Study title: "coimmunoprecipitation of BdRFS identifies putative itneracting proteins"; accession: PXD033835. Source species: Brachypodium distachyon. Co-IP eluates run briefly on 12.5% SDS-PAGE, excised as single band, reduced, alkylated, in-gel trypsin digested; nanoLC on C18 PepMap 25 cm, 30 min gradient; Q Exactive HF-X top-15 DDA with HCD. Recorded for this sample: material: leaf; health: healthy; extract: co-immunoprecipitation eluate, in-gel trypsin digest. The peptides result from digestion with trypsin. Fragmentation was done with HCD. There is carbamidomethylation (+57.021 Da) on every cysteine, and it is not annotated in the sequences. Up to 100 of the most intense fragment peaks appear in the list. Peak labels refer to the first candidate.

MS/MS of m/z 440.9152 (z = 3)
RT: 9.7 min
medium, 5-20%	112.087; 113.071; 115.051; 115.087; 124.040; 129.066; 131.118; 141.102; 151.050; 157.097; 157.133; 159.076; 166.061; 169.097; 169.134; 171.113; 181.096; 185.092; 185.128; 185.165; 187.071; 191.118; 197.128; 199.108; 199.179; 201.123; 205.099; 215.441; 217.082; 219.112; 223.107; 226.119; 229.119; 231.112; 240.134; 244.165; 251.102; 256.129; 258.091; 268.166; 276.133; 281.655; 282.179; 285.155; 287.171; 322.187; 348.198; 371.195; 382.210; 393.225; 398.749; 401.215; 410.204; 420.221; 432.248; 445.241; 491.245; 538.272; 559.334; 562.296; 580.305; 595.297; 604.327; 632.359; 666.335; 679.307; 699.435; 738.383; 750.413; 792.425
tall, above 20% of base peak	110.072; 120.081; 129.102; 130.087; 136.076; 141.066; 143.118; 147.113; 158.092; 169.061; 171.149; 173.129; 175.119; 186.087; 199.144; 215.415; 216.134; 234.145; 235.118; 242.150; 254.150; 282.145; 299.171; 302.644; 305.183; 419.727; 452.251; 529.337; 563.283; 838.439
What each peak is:
- y1 +K, 147.11
- y2 +S, 234.15
- y3 +A, 305.18
- y5 +AS[+27.9949], 491.25
- y6 +I, 604.33
- y7²⁺ +H, 371.20
- y8 +P, 838.44
- y8²⁺, 419.73
- b2 +NA, 186.09
- b3 +V, 285.16
- y1-H2O, 129.10
- y1-NH3, 130.09
- y2-H2O, 216.13
- y3-H2O, 287.17
- b2-NH3, 169.06
- a2, 158.09
- int(HIA), 322.19
- H immonium, 110.07
Proposed peptides:
#1 NAVVVPHIAS[+27.9949]ASK | 85%
Formula: C58H97N17O18
Mass error: +3.0 ppm
Matched intensity: 32%
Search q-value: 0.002
Neutral mass: 1319.724 Da